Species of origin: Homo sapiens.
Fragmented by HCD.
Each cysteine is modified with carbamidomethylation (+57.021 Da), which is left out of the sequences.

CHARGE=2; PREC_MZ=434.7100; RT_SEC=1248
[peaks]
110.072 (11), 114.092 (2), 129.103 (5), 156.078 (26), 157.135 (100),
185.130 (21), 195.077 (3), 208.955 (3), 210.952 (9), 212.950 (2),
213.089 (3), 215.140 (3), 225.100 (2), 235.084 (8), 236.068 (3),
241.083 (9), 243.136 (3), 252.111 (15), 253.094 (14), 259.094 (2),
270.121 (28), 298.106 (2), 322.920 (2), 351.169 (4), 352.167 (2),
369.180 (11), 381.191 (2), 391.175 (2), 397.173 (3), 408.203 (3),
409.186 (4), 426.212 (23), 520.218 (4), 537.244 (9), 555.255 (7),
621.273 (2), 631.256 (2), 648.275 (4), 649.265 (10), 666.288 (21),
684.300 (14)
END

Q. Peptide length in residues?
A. 8 residues long.

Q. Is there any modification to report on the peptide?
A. None to report.

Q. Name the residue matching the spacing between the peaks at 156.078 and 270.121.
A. Observed 114.043, residue mass 114.043, matched to asparagine (N).

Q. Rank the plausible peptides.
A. AIEEGVNH
Probability: 0.90
Competing matches: none close

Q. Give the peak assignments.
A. 110.072 Imm-H | 156.078 y1 | 157.135 a2 | 185.130 b2 | 215.140 internal IE-CO | 241.083 internal EE-H2O | 243.136 internal IE | 252.111 y2-H2O | 253.094 y2-NH3 | 259.094 internal EE | 270.121 y2 | 352.167 y3-NH3 | 408.203 y4-H2O | 409.186 y4-NH3 | 426.212 y4 | 537.244 y5-H2O | 555.255 y5 | 666.288 y6-H2O | 684.300 y6